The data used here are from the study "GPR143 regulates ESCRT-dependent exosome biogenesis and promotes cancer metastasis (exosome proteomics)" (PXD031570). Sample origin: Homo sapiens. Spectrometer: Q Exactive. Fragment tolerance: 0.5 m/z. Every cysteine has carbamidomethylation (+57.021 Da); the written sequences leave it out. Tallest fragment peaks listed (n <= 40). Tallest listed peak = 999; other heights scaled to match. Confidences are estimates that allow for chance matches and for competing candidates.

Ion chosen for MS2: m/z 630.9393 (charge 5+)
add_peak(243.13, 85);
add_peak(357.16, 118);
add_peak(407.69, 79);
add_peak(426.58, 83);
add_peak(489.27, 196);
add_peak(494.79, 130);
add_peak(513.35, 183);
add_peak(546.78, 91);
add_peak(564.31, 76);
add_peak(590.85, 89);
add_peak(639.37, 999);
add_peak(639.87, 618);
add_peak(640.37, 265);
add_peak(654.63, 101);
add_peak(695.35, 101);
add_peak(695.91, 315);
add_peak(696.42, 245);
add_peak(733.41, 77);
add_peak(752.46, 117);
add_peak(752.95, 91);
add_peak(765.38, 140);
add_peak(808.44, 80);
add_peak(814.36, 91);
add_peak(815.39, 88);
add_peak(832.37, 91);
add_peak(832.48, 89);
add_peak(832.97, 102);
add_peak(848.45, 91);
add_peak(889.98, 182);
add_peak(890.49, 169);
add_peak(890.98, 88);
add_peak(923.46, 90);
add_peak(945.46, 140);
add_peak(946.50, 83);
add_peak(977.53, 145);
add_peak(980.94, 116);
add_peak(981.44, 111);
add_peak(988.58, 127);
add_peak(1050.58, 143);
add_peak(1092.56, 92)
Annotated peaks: none made
Putative peptide: no reliable match